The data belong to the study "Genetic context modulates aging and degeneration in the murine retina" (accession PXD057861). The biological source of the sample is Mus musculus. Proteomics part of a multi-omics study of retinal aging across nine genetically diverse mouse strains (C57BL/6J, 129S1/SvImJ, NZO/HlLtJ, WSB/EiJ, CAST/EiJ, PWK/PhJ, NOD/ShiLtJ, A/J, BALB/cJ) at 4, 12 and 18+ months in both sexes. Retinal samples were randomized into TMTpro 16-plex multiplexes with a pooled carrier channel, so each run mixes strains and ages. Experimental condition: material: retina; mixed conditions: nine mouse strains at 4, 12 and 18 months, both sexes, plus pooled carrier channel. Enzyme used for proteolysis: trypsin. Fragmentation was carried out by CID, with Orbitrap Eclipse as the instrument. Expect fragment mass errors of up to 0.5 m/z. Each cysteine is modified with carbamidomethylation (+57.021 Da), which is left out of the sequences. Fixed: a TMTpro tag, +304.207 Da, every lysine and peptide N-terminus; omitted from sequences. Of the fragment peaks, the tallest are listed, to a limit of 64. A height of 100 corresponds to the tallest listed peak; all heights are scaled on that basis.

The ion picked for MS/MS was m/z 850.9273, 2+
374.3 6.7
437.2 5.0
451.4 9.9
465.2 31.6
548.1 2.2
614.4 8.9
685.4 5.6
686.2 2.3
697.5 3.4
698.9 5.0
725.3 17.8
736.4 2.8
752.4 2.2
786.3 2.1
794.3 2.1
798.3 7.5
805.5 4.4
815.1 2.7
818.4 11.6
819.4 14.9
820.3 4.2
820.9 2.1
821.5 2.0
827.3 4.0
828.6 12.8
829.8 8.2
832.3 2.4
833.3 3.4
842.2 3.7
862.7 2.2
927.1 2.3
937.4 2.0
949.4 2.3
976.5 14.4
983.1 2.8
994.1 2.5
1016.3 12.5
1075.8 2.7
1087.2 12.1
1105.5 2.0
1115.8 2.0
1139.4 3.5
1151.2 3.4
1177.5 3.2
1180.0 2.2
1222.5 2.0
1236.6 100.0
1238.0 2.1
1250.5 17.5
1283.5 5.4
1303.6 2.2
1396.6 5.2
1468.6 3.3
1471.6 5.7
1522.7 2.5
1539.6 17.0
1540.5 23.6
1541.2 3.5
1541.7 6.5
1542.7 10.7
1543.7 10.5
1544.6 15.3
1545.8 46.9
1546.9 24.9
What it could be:
1) CPYMCAYK (99%)
Precursor error: +1.1 ppm
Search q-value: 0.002
Protein's organism: Mus musculus
Measured neutral mass: 1699.840 Da
Annotation:
374.3 6.7 [unassigned]
437.2 5.0 [a(1)]
451.4 9.9 [y(1)]
465.2 31.6 [b(1)]
548.1 2.2 [unassigned]
614.4 8.9 [y(2)]
685.4 5.6 [y(3)]
686.2 2.3 [y(3)+i]
697.5 3.4 [unassigned]
698.9 5.0 [unassigned]
725.3 17.8 [b(3)]
736.4 2.8 [unassigned]
752.4 2.2 [unassigned]
786.3 2.1 [unassigned]
794.3 2.1 [unassigned]
798.3 7.5 [unassigned]
805.5 4.4 [unassigned]
815.1 2.7 [unassigned]
818.4 11.6 [unassigned]
819.4 14.9 [unassigned]
820.3 4.2 [unassigned]
820.9 2.1 [unassigned]
821.5 2.0 [unassigned]
827.3 4.0 [unassigned]
828.6 12.8 [unassigned]
829.8 8.2 [unassigned]
832.3 2.4 [unassigned]
833.3 3.4 [unassigned]
842.2 3.7 [unassigned]
862.7 2.2 [unassigned]
927.1 2.3 [unassigned]
937.4 2.0 [unassigned]
949.4 2.3 [unassigned]
976.5 14.4 [y(5)]
983.1 2.8 [unassigned]
994.1 2.5 [unassigned]
1016.3 12.5 [b(5)]
1075.8 2.7 [unassigned]
1087.2 12.1 [unassigned]
1105.5 2.0 [unassigned]
1115.8 2.0 [unassigned]
1139.4 3.5 [y(6)]
1151.2 3.4 [unassigned]
1177.5 3.2 [unassigned]
1180.0 2.2 [unassigned]
1222.5 2.0 [a(7)]
1236.6 100.0 [y(7)]
1238.0 2.1 [unassigned]
1250.5 17.5 [b(7)]
1283.5 5.4 [unassigned]
1303.6 2.2 [unassigned]
1396.6 5.2 [unassigned]
1468.6 3.3 [unassigned]
1471.6 5.7 [unassigned]
1522.7 2.5 [unassigned]
1539.6 17.0 [unassigned]
1540.5 23.6 [unassigned]
1541.2 3.5 [unassigned]
1541.7 6.5 [unassigned]
1542.7 10.7 [unassigned]
1543.7 10.5 [unassigned]
1544.6 15.3 [unassigned]
1545.8 46.9 [unassigned]
1546.9 24.9 [unassigned]